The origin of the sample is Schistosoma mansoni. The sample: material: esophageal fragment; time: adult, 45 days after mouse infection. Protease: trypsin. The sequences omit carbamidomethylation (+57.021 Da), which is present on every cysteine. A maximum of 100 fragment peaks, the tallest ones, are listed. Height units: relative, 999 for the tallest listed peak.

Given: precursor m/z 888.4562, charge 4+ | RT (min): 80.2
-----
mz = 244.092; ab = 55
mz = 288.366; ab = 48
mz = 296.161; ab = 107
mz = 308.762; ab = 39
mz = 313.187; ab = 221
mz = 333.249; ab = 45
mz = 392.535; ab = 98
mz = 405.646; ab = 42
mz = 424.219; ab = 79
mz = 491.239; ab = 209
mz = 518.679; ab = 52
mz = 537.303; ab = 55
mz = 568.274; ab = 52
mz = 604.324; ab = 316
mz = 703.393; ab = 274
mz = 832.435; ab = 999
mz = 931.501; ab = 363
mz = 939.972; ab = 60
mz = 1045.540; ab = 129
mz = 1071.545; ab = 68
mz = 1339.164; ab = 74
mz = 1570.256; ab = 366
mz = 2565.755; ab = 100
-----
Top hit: QLAQIDGTLNTIDSHIEALENAGTNVEVLNAMR (0.60)
Fragment annotation:
- internal EN, 244.092
- b3-17, 296.161
- b3, 313.187
- b4-17, 424.219
- y4, 491.239
- b5-17, 537.303
- y5, 604.324
- y6, 703.393
- y7, 832.435
- y8, 931.501
- y9, 1045.540